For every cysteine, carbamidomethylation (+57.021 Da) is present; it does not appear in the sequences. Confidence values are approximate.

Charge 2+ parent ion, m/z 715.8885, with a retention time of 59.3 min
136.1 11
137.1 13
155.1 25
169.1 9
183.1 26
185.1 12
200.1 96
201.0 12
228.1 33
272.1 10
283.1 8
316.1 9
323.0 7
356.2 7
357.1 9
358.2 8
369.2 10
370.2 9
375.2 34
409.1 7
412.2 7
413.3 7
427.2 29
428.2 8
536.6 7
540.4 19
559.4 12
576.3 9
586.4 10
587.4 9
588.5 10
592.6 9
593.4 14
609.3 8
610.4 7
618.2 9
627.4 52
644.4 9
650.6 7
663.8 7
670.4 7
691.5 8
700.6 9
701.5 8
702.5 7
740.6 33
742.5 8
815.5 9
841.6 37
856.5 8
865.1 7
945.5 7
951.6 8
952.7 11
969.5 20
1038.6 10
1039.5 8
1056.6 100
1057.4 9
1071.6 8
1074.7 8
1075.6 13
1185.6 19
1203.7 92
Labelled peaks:
ion	m/z
y1 +K(+8.01)	155.1
y2 +Q	283.1
y4 +GS	427.2
y5 +L	540.4
y6 +S	627.4
y7 +L	740.6
y8 +T	841.6
y9 +Q	969.5
y10 +S	1056.6
y11 +F	1203.7
b2 +NL	228.1
b3 +F	375.2
b6 +SQT	691.5
y1-18	137.1
y4-18	409.1
y6-18	609.3
y9-18	951.6
y10-18	1038.6
y11-18	1185.6
y11-18^2	593.4
b3-18	357.1
a2	200.1
y4 13C	428.2
Leading candidate: NLFSQTLSLGSQK(+8.01) [99%]
Molecular formula: C56[13C]6H103N15[15N]2O21
Theoretical neutral mass: 1429.7656 Da
Error: -2.2 ppm
Bonds covered: 10 of 12
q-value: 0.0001
Protein match: NAD-dependent protein deacetylase sirtuin-2 (SIRT2, Q8IXJ6)
Organism: Homo sapiens
Measured neutral mass: 1429.762 Da
Order not shown by the fragments: N1-L2, G10-S11

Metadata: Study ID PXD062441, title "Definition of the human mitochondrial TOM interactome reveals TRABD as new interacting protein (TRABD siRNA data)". This sample is of Homo sapiens origin. The study maps the human mitochondrial TOM complex interactome and identifies TRABD as a new interactor. In this dataset, HEK293 cells were treated with TRABD siRNA or non-targeting siRNA, SILAC labelled, and lysates were mixed to measure the effect of TRABD knockdown on the cellular proteome, in four biological replicates with a label switch. The sample: strain: HEK293 Flp-In T-REx; material: whole cell lysate; medium: SILAC DMEM high glucose with 10% dialyzed FBS; time: 72 h after siRNA transfection; silac mix: TRABD siRNA versus non-targeting siRNA. Digestion protease: trypsin. The instrument in this experiment was Orbitrap Ascend; ions were fragmented by HCD. Fragment tolerance: 0.5 m/z.